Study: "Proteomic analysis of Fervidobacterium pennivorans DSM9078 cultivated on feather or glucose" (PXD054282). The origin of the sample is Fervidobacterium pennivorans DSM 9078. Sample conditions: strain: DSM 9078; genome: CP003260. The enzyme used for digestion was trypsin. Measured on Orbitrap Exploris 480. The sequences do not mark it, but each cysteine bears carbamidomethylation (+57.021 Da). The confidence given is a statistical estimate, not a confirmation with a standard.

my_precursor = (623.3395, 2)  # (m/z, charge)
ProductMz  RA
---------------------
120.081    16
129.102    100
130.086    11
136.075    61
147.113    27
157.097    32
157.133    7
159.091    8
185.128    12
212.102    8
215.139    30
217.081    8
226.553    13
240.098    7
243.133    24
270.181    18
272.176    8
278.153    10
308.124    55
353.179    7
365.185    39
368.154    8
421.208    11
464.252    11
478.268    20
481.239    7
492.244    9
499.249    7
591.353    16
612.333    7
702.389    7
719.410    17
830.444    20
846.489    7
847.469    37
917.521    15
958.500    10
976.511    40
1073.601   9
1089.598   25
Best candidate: GVLEQQLLSMK
Match probability: 0.90
Close rivals: none found
Formula: C54H96N14O17S
Calculated mass: 1244.6799 Da
Mass error: -12.4 ppm
Matched intensity: 63%
Cleavages seen: 9 of 10
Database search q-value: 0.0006
Neutral mass: 1244.664 Da
Residues the ladder does not order: G1-V2
Annotation:
- a2, 129.102
- y1-NH3, 130.086
- y1, 147.113
- b2, 157.097
- int LE-CO, 215.139
- int LE, 243.133
- b3, 270.181
- y2, 278.153
- y3, 365.185
- y4, 478.268
- int LEQQ, 499.249
- y5, 591.353
- y6-NH3, 702.389
- y6, 719.410
- y7-NH3, 830.444
- y7, 847.469
- y8-H2O, 958.500
- y8, 976.511
- y9, 1089.598